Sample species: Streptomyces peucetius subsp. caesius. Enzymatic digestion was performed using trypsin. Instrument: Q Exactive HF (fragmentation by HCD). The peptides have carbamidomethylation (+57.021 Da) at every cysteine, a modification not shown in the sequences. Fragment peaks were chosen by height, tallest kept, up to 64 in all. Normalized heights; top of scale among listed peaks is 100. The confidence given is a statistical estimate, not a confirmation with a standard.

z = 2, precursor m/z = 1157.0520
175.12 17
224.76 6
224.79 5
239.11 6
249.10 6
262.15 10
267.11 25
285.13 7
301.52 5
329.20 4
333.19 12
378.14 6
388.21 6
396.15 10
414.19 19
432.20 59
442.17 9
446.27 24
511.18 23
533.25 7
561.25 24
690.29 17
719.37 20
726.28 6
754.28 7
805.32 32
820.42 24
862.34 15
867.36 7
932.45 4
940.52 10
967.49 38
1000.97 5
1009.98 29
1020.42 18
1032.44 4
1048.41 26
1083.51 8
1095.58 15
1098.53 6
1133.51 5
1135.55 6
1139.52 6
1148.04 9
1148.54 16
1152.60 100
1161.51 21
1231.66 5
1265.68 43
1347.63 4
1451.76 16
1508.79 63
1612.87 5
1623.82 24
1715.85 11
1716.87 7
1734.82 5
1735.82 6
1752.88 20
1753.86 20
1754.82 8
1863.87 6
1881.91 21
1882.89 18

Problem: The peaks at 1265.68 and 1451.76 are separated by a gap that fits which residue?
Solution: gap=186.08; residue=tryptophan (W); residue mass=186.08

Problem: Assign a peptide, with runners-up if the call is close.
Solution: FFHEEDGWIGKFTGSEIASR
Estimated confidence: near certain, 99%

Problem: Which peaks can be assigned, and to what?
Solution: y1+ 175.12, int(HE-CO) 239.11, int(HE-H2O) 249.10, y2+ 262.15, int(HE) 267.11, int(FH) 285.13, y3+ 333.19, int(HEE-H2O) 378.14, int(HEE) 396.15, b3-H2O+ 414.19, b3+ 432.20, y4+ 446.27, int(HEED) 511.18, a4+ 533.25, b4+ 561.25, b5+ 690.29, y7+ 719.37, b6+ 805.32, y8+ 820.42, b7+ 862.34, y17-H2O++ 932.45, y9+ 967.49, y18-H2O++ 1000.97, y18++ 1009.98, a8+ 1020.42, b8+ 1048.41, y19++ 1083.51, y10+ 1095.58, a9+ 1133.51, parent-H2O++ 1148.04, parent-NH3++ 1148.54, y11+ 1152.60, b9+ 1161.51, y12+ 1265.68, y13+ 1451.76, y14+ 1508.79, y15+ 1623.82, y16-NH3+ 1735.82, y16+ 1752.88, y17-H2O+ 1863.87, y17+ 1881.91

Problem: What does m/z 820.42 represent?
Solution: The ion y8+ gives the peak at m/z 820.42; it corresponds to the last 8 residues (TGSEIASR), charge 1+.

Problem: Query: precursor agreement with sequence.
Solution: The calculated value is m/z 1157.0504, and the resulting error is +1.4 ppm.